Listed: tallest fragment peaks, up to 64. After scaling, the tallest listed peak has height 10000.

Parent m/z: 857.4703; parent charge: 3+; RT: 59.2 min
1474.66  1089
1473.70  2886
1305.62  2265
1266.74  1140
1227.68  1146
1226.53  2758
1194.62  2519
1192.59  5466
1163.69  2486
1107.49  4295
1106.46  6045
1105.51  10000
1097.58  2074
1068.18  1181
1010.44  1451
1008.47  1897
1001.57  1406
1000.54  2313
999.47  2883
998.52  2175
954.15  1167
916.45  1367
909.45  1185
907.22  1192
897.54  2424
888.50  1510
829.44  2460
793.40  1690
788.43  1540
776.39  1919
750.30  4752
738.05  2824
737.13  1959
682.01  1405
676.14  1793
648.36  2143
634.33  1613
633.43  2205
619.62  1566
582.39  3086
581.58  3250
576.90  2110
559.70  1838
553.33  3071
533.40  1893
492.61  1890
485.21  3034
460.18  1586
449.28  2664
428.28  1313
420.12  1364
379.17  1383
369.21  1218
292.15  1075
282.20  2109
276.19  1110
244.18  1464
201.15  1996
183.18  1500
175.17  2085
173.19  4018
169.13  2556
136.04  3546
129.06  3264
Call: SLPPHQKVPLPALSPTMQMGTIAR (0.99)
Molecular formula: C114H192N32O31S2
Monoisotopic mass: 2569.3873 Da
Precursor mass error: +0.7 ppm
Share of listed intensity explained: 37%
Precursor neutral mass: 2569.389 Da
Specificity: one end was not made by the enzyme
Labelled peaks: 173.19: a2, 175.17: y1, 201.15: b2, 460.18: y4, 553.33: y10++, 633.43: b12++, 648.36: y6, 776.39: y7, 788.43: b7, 1008.47: y9, 1097.58: b10, 1105.51: y10, 1106.46: y10 isotope, 1192.59: y11, 1194.62: b11, 1305.62: y12, 1473.70: y14, 1474.66: y14 isotope

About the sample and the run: The sample material stems from Xenopus laevis. Experimental condition: material: egg extract; extract: biotinylated H3.3 N-terminal tail peptide pull-down, streptavidin beads. Enzyme: trypsin. The measurements used Orbitrap Fusion as the mass spectrometer and HCD for fragmentation. Low-resolution MS/MS; allow 0.5 m/z on fragment masses.